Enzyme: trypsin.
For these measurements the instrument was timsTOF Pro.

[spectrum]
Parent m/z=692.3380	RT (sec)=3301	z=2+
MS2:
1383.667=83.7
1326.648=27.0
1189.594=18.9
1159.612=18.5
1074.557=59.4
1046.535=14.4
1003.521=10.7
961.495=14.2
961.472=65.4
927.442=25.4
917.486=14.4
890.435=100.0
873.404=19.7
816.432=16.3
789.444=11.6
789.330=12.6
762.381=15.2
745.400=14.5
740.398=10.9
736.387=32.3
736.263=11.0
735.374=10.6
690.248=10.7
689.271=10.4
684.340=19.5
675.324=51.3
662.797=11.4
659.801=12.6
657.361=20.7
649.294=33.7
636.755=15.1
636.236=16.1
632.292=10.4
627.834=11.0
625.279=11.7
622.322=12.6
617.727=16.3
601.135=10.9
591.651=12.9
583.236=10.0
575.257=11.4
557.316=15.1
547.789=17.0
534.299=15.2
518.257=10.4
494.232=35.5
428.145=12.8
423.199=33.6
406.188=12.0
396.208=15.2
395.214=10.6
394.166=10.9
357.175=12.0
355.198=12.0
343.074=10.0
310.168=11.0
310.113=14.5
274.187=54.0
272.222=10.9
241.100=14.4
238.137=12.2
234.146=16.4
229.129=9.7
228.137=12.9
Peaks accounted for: 274.187 [y2 +VR], 518.257 [y4 +ED], 649.294 [y5 +M], 762.381 [y6 +I], 890.435 [y7 +Q], 961.472 [y8 +A], 1074.557 [y9 +L], 1189.594 [y10 +D], 1326.648 [y11 +H], 310.113 [b3 +GHD], 423.199 [b4 +L], 494.232 [b5 +A], 735.374 [b7 +QI], 873.404 [y7-NH3], 1383.667 [parent]
Leading candidate: GHDLAQIMEDVR (almost certain)
Mods: none; Molecular formula: C57H94N18O20S; Monoisotopic mass: 1382.6612 Da; Error: +0.1 ppm; Share of listed intensity explained: 45%; From protein: Keratin 18b (LOC116067747, A0A8C9WYQ6); Residues: 258-269; Observed mass: 1382.661 Da